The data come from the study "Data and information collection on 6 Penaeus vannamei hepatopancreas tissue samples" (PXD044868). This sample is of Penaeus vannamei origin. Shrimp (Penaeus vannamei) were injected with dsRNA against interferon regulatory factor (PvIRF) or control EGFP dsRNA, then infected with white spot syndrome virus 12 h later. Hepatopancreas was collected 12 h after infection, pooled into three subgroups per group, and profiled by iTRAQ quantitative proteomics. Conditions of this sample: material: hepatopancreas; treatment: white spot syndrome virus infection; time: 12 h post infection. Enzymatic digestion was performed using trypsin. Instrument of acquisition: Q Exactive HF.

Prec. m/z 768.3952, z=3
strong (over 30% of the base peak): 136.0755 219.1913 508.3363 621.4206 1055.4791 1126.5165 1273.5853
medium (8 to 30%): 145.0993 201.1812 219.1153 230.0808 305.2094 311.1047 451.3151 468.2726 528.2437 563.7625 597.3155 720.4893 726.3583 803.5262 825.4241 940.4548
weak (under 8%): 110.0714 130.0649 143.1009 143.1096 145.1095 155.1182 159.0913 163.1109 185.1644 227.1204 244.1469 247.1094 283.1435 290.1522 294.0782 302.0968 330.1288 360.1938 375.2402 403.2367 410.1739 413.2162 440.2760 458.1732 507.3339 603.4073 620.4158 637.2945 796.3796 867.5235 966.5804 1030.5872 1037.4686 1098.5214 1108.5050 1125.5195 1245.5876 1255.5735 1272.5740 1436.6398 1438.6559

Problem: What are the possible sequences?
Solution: [+304.2054]-YEEVDDAFYM[+15.9949]VIGK[+304.2054]
Conf.: firm, 99%

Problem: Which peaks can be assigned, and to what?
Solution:
136.0755 immonium Y
219.1153 internal M[+15.9949]V-CO
247.1094 internal M[+15.9949]V
302.0968 internal DDA
305.2094 tag ion
311.1047 internal YM[+15.9949]
330.1288 internal VDD
360.1938 internal M[+15.9949]VI
410.1739 internal YM[+15.9949]V
440.2760 a1
451.3151 y1
458.1732 internal FYM[+15.9949]
468.2726 b1
508.3363 y2
597.3155 b2
603.4073 y3-H2O
621.4206 y3
720.4893 y4
726.3583 b3
803.5262 y5-CH4SO
825.4241 b4
867.5235 y5
940.4548 b5
1030.5872 y6
1037.4686 b6-H2O
1055.4791 b6
1098.5214 a7
1108.5050 b7-H2O
1126.5165 b7
1245.5876 a8
1255.5735 b8-H2O
1273.5853 b8
1436.6398 b9